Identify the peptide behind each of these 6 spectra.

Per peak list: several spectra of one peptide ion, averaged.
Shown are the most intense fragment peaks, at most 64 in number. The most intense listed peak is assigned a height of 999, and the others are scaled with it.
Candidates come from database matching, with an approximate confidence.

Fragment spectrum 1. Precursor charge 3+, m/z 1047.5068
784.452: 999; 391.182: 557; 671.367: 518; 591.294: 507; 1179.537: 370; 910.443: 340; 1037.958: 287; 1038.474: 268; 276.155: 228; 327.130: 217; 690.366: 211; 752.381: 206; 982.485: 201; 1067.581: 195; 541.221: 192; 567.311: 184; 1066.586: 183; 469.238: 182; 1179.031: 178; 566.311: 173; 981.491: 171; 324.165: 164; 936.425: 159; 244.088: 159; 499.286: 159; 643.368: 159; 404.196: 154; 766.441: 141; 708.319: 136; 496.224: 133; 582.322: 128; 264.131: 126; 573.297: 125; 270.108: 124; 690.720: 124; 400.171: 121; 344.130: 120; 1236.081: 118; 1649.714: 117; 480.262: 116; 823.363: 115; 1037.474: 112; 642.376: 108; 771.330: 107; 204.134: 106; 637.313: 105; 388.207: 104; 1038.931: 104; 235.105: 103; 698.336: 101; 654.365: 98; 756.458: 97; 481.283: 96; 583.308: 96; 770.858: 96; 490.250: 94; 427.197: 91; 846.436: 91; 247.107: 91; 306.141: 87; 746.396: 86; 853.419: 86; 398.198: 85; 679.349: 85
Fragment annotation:
276.155 y2
391.182 y3
490.250 y4
591.294 y5
690.366 y6
853.419 y7
910.443 y8
981.491 y9
1649.714 y14
1037.958 y19++
1179.031 y22++
499.286 b5
671.367 b7
784.452 b8
1066.586 b11
582.322 b12++
746.396 b16++
481.283 b5-H2O
583.308 b6-NH3
766.441 b8-H2O
643.368 a7
756.458 a8
235.105 internal-YA
244.088 internal-DQ
270.108 internal-PDG
327.130 internal-PDGG
541.221 internal-PDGGVD
982.485 y9 isotope
1038.474 y19++ isotope
1067.581 b11 isotope
1179.537 y22++ isotope
Sequence: AADKITALPGQPDGGVDFDQYAGYVTVDEK, 90%
Mods: none

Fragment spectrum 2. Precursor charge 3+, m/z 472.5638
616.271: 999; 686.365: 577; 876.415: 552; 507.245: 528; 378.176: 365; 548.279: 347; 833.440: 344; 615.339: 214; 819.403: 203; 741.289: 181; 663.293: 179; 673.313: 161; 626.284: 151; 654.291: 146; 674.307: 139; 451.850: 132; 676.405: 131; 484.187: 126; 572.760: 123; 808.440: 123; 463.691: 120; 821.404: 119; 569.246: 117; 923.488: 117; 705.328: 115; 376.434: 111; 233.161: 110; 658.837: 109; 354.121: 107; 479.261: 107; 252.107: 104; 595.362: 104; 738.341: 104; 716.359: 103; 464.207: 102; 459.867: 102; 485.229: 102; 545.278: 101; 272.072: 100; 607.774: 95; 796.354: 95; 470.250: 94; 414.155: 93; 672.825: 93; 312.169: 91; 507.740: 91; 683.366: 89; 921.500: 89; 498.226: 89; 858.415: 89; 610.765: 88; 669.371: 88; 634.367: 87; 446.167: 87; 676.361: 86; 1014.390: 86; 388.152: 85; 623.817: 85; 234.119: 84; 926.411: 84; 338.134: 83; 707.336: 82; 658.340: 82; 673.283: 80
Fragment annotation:
378.176 y3
548.279 y5
663.293 y6
819.403 y8
876.415 y9
507.245 y10++
572.760 y11++
616.271 y12++
672.825 y13++
654.291 b7
858.415 y9-H2O
498.226 y10-H2O++
607.774 y12-NH3++
626.284 b13-H2O++
252.107 internal-HGG
446.167 internal-DGIC[Carbamidomethyl]
507.740 y10++ isotope
Sequence: ALSMHGGVDGIC[Carbamidomethyl]AK, 99%
Mods: carbamidomethylation on C12

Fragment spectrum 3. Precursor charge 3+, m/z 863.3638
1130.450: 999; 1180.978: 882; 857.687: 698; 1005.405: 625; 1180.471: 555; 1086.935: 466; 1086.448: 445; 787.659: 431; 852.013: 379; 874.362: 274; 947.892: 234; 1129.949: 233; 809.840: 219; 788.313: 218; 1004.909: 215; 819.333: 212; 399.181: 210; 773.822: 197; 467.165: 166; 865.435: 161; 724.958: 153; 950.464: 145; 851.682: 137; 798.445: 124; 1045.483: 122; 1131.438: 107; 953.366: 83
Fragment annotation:
950.464 y8
773.822 y13++
1004.909 y17++
1086.448 y18++
1129.949 y19++
1180.471 y20++
399.181 b4-H2O
953.366 b8-H2O
857.687 precursor-NH3+++
1086.935 y18++ isotope
1180.978 y20++ isotope
Sequence: DLTSYDFEADC[Carbamidomethyl]FSSPYDDANKK, 90%
Mods: carbamidomethylation on C11

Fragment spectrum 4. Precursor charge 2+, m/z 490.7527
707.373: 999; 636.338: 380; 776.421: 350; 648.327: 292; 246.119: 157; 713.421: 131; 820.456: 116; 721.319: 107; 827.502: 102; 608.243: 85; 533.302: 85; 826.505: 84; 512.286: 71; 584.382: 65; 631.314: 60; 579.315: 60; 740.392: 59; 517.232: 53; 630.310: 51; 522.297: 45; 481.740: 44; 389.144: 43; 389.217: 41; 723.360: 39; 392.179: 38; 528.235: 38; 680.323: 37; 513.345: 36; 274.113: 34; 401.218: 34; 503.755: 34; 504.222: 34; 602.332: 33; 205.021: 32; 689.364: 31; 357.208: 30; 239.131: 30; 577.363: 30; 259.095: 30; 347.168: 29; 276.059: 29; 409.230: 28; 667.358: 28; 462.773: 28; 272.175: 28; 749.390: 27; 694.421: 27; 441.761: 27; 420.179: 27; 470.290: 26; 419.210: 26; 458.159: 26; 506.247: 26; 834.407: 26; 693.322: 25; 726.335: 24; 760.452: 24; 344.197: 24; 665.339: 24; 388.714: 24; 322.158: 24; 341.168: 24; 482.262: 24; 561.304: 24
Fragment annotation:
522.297 y4
579.315 y5
636.338 y6
707.373 y7
820.456 y8
246.119 a2
481.740 precursor-H2O++
Sequence: C[Carbamidomethyl]LAGGAYIR, 99%
Mods: carbamidomethylation on C1

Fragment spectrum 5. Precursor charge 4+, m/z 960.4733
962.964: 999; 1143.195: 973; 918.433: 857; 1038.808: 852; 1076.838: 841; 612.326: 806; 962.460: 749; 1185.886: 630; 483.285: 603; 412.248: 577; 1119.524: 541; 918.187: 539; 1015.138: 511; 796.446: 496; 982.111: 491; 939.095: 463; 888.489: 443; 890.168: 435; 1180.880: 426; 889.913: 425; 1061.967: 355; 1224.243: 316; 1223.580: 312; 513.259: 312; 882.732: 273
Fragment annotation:
939.095 y25+++
982.111 y26+++
1015.138 y27+++
1038.808 y28+++
1119.524 y30+++
1143.195 y31+++
1185.886 y32+++
1223.580 y33+++
412.248 b4
483.285 b5
612.326 b6
796.446 b8
Sequence: AVIQAELAVEGLTWHVTC[Carbamidomethyl]VSMGNPHC[Carbamidomethyl]VTFGANELK, 90%
Mods: carbamidomethylation on C18 and carbamidomethylation on C26

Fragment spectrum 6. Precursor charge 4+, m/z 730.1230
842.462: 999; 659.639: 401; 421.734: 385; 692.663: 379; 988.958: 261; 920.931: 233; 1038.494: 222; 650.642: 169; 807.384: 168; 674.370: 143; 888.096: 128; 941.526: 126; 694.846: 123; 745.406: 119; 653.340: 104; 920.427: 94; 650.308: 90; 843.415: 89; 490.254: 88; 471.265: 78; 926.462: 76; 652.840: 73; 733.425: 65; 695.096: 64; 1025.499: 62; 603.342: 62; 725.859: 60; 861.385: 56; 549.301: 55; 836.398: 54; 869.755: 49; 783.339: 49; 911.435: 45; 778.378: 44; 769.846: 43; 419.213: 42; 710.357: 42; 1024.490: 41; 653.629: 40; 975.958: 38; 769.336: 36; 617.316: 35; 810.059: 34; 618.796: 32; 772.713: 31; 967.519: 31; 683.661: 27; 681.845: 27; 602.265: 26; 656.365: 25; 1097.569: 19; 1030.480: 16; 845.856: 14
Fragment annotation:
419.213 y5
490.254 y6
603.342 y7
674.370 y8
745.406 y9
842.462 y10
421.734 y10++
941.526 y11
471.265 y11++
652.840 y14++
710.357 y15++
911.435 y18++
975.958 y19++
888.096 y26+++
549.301 b6
733.425 b8
967.519 b10
617.316 b12++
807.384 b15++
920.427 b17++
988.958 b18++
659.639 b18+++
1038.494 b19++
692.663 b19+++
810.059 b23+++
656.365 y8-H2O
725.859 precursor-NH3++++
653.340 y14++ isotope
Sequence: AALGVHLAAYEHQHDPEHVPAAIAAGSGK, 99%
Mods: none

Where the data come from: Origin (species): Zea mays. Ion dissociation was performed by CID.